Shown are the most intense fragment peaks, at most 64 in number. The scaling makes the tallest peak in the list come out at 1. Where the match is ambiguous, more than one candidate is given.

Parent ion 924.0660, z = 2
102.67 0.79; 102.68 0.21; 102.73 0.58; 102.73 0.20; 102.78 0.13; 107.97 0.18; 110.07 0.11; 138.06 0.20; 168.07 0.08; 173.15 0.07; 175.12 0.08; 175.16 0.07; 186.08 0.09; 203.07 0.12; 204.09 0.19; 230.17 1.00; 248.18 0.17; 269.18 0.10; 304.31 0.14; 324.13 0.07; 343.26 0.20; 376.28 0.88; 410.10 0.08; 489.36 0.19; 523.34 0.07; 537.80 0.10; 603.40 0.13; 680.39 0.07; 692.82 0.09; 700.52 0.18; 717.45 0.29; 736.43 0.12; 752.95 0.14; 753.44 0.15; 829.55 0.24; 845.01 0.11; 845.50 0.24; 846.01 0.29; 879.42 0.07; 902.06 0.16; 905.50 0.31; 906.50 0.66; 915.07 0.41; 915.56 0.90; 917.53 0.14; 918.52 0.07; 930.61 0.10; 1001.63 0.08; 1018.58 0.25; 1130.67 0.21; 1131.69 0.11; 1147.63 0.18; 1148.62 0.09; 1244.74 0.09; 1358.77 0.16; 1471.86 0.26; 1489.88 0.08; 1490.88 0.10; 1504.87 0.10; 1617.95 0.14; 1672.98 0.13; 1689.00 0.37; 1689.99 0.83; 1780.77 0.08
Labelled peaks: y1 = 376.28 | y2 = 489.36 | y3 = 603.40 | y4 = 717.45 | y6 = 917.53 | y7 = 1018.58 | y8 = 1147.63 | y9 = 1504.87 | y9(2+) = 752.95 | b1 = 343.26 | b2 = 700.52 | b3 = 829.55 | b4 = 930.61 | b5 = 1001.63 | b6 = 1130.67 | b7 = 1244.74 | b8 = 1358.77 | b9 = 1471.86 | b9(2+) = 736.43 | parent-H2O(2+) = 915.07 | parent-NH3(2+) = 915.56 | tag ion = 230.17
Candidates:
#1 (tmt)-LK(tmt)ETAENNLK(tmt) (99%)
Chemical formula: C73[13C]12H146N17[15N]3O24 | Monoisotopic mass: 1846.1132 Da | Mass error: +2.3 ppm | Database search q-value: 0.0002 | Order not shown by the fragments: none

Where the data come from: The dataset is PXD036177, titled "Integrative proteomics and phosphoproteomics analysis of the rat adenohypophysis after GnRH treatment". Taxonomy: Rattus norvegicus. Conditions of this sample: material: adenohypophysis; multiplexed conditions: negative control and GnRH (gonadorelin) treated. The digestion used trypsin. Measured on Q Exactive HF (HCD).